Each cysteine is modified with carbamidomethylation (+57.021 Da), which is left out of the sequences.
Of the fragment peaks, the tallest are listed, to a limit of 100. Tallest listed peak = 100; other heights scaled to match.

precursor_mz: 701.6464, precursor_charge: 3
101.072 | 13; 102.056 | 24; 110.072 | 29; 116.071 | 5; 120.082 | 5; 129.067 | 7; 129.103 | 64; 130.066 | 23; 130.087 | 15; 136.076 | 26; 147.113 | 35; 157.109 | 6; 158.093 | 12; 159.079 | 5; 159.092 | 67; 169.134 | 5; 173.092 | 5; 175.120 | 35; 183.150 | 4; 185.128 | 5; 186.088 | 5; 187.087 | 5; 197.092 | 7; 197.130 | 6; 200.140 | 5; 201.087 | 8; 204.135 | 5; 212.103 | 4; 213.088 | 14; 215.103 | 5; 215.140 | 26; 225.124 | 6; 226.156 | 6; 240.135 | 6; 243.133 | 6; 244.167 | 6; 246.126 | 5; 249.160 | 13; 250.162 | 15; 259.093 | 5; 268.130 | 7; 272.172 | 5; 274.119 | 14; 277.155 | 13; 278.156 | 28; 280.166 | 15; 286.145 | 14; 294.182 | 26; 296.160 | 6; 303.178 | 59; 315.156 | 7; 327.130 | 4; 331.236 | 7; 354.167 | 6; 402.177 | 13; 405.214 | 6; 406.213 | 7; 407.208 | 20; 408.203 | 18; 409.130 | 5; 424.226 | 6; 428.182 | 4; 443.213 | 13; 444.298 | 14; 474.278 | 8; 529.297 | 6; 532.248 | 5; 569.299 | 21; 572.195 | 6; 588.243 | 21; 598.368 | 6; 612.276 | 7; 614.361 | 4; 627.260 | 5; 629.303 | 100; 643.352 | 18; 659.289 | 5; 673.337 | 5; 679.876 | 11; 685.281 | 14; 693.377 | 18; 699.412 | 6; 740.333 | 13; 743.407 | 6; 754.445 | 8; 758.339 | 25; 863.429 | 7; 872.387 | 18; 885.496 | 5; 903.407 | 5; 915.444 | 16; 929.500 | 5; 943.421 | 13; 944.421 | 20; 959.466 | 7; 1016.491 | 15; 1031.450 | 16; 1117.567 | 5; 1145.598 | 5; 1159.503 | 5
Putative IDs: {"TYHGEIGNAESWEPNDQR": "99%"}
Mods: none; Calculated mass: 2101.9090 Da; Precursor mass error: +4.0 ppm; Explained intensity: 41%; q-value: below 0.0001
Annotated peaks: 629.30 = y5, 159.09 = imm W, 303.18 = y2, 175.12 = y1, 110.07 = imm H, 136.08 = imm Y, 758.34 = b7, 102.06 = imm E, 588.24 = b5, 944.42 = y7, 872.39 = b8, 1031.45 = y8, 402.18 = b3, 740.33 = b7-18, 943.42 = b9, 101.07 = imm Q, 158.09 = y1-17, 315.16 = y5^2, 612.28 = y5-17, 157.11 = y1-18, 532.25 = y4, 1159.50 = b11, 428.18 = b8-17^2, 327.13 = internal PND

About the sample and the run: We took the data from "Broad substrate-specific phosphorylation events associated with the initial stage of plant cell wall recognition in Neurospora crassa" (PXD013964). Sample origin: Neurospora crassa. Experimental condition: strain: FGSC 2489; genotype: wild type; medium: Vogel's salts, pre-grown on 2% sucrose; treatment: D-xylose; dose: 2 mM; time: 2 minute. The proteins underwent trypsin digestion. The experiment used Q Exactive as its mass spectrometer.